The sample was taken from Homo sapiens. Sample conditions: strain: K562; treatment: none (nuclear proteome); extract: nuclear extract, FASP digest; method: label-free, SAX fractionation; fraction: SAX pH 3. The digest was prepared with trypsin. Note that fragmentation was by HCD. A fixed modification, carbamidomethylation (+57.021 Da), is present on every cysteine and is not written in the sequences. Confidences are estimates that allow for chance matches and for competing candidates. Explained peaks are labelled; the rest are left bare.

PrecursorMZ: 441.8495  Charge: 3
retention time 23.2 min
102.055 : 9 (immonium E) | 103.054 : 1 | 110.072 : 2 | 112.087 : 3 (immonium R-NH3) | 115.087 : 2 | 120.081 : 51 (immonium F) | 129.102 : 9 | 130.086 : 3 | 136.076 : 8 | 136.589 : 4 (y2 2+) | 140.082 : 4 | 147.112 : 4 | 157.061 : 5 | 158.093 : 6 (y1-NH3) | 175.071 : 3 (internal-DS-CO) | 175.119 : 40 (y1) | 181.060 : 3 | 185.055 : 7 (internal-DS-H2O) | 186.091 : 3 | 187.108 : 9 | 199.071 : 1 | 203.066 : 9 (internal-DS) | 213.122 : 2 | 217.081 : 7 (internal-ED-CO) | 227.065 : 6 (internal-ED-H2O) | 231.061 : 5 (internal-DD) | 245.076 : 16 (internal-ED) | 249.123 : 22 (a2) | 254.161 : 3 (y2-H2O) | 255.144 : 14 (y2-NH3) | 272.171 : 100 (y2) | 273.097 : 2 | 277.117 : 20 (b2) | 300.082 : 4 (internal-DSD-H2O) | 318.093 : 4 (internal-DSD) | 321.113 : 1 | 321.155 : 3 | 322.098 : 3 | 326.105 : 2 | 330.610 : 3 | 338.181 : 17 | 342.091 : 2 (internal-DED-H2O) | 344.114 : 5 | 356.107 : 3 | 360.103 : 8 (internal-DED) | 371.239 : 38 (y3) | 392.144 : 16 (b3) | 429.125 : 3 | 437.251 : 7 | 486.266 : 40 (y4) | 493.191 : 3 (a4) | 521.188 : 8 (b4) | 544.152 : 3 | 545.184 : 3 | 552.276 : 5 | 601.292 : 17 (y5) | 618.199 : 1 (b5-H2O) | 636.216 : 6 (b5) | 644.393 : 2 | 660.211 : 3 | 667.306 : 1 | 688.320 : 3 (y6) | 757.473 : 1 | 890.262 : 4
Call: FEDEDSDDVPR (prob. 99%)
Molecular formula: C54H78N14O25
Monoisotopic mass: 1322.5263 Da
Bonds covered: 9 of 10
Source protein: RNA-binding protein 25 (RBM25, P49756)
Protein positions: 698-708
Observed mass: 1322.527 Da